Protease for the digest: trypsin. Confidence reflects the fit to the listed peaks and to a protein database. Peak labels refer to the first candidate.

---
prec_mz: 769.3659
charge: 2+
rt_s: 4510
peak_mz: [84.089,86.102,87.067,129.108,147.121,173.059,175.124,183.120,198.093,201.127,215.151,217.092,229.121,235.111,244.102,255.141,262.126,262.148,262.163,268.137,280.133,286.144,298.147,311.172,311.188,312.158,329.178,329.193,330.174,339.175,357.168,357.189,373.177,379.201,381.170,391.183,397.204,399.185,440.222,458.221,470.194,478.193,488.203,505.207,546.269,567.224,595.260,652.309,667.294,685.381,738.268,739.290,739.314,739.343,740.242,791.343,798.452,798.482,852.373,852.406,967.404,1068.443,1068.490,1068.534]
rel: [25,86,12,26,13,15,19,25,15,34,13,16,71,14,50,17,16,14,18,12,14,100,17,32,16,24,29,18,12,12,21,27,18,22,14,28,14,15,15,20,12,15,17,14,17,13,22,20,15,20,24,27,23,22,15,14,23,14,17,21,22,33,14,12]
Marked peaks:
286.144	b3
229.121	b2
201.127	a2
329.178	a4
391.183	y3
739.314	y6
967.404	y8
357.168	b4
852.406	y7
652.309	y5
373.177	y3-H2O
488.203	y4-NH3
478.193	internal SFNE
262.148	y2
505.207	y4
1068.490	y9
339.175	b4-H2O
268.137	b3-H2O
What it could be: {"LN[Deamidated]GAITDLSFNEDK": "98%"}
Modified residues: deamidation on N2 | Formula: C66H104N16O26 | Mass error: -8.8 ppm | Matched intensity: 34% | Stretches of unproven order: L1-N2, D13-K14